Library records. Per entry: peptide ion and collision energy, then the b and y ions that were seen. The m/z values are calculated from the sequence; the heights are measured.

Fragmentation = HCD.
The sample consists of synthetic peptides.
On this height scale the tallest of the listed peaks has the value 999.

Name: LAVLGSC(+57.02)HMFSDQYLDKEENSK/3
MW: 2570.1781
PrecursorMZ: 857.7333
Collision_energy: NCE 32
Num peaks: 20
147.113 214 y1
185.128 999 b2
234.145 107 y2
284.197 746 b3
348.188 153 y3
477.230 164 y4
563.275 116 y9++
606.273 212 y5
684.818 149 y11++
734.368 297 y6
849.395 566 y7
935.917 160 y15++
962.479 446 y8
1059.449 198 y17++
1087.959 570 y18++
1125.542 142 y9
1144.502 467 y19++
1194.036 234 y20++
1229.554 114 y21++
1602.728 121 y13

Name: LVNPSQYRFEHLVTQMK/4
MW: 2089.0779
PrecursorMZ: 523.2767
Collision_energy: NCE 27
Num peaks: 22
136.075 36 immonium Y
147.113 40 y1
213.160 200 b2
278.153 8 y2
327.203 39 b3
406.212 4 y3
428.739 26 y7++
484.587 7 y11+++
507.260 40 y4
556.284 48 y13+++
562.298 5 b14+++
588.635 670 y14+++
606.328 81 y5
626.649 999 y15+++
644.845 7 y10++
659.672 92 y16+++
686.344 30 b11++
719.412 43 y6
726.377 42 y11++
790.406 54 y12++
833.922 107 y13++
882.448 140 y14++

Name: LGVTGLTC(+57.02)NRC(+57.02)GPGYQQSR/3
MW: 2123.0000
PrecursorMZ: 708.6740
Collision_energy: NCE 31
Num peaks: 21
171.113 102 b2
175.119 37 y1
270.181 74 b3
371.229 50 b4
390.210 13 y3
428.250 22 b5
518.268 15 y4
604.783 23 y10++
661.805 66 y11++
681.331 31 y5
738.353 20 y6
741.820 142 y12++
792.344 491 y13++
835.406 46 y7
848.886 207 y14++
877.396 793 y15++
892.427 36 y8
927.920 999 y16++
977.455 92 y17++
1005.965 363 y18++
1052.458 25 y9

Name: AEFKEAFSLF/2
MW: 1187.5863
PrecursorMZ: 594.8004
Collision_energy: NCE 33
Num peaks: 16
166.086 999 y1
201.087 289 b2
279.170 229 y2
348.155 99 b3
366.202 15 y3
412.203 8 b7++
455.719 24 b8++
476.250 125 b4
513.271 9 y4
605.293 122 b5
676.330 222 b6
823.398 193 b7
841.445 53 y7
910.430 311 b8
988.514 87 y8
1023.515 48 b9

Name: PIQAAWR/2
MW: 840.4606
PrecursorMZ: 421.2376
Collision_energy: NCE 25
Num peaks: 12
175.119 40 y1
211.144 307 b2
316.169 19 y5++
339.203 127 b3
361.198 41 y2
372.711 43 y6++
410.240 31 b4
432.235 84 y3
481.277 11 b5
503.272 313 y4
631.331 999 y5
744.415 221 y6

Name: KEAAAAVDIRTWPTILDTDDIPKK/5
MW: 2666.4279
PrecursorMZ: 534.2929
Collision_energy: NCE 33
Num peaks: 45
147.113 131 y1
186.634 68 y3++
236.132 5 b5++
243.176 54 y4++
258.145 70 b2
271.650 18 b6++
275.208 112 y2
300.689 34 y5++
321.184 18 b7++
329.182 101 b3
348.857 19 y9+++
358.203 14 y6++
372.261 999 y3
378.698 6 b8++
386.552 8 y10+++
400.219 152 b4
408.727 137 y7++
435.240 11 b9++
452.585 47 y12+++
466.240 191 y8++
471.256 286 b5
485.345 183 y4
504.272 30 b14+++
513.291 57 b10++
522.782 250 y9++
542.293 475 b6
563.814 101 b11++
579.324 67 y10++
600.372 120 y5
629.848 20 y11++
641.362 75 b7
656.854 360 b12++
678.374 38 y12++
705.380 23 b13++
715.398 125 y6
755.904 161 b14++
756.389 240 b8
771.414 39 y13++
812.446 39 b15++
816.446 170 y7
869.473 20 b9
931.473 241 y8
1044.557 118 y9
1126.621 8 b11
1157.641 13 y10

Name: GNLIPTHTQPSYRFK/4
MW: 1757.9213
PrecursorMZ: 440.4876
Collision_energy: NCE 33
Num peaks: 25
147.113 322 y1
172.072 613 b2
285.156 252 b3
294.181 46 y2
307.176 19 y4++
388.537 90 y9+++
399.219 414 y6++
417.727 21 b8++
422.219 93 y10+++
450.282 68 y3
454.570 404 y11+++
513.772 60 y8++
538.279 26 b14+++
573.799 183 b11++
582.301 390 y9++
596.340 43 b6
613.346 261 y4
632.825 220 y10++
681.352 500 y11++
700.378 287 y5
733.381 32 b13++
797.430 999 y6
925.489 151 y7
1026.537 235 y8
1163.596 37 y9

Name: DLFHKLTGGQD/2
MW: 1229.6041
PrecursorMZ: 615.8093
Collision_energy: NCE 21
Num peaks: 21
134.045 29 y1
229.118 181 b2
262.103 115 y2
319.125 97 y3
376.146 201 y4
376.187 73 b3
428.220 168 y8++
477.194 156 y5
485.261 75 b9++
501.754 959 y9++
513.246 219 b4
549.291 999 b10++
558.296 724 y10++
590.278 118 y6
641.341 113 b5
718.373 296 y7
754.425 175 b6
855.432 501 y8
912.494 57 b8
969.515 69 b9
1002.500 110 y9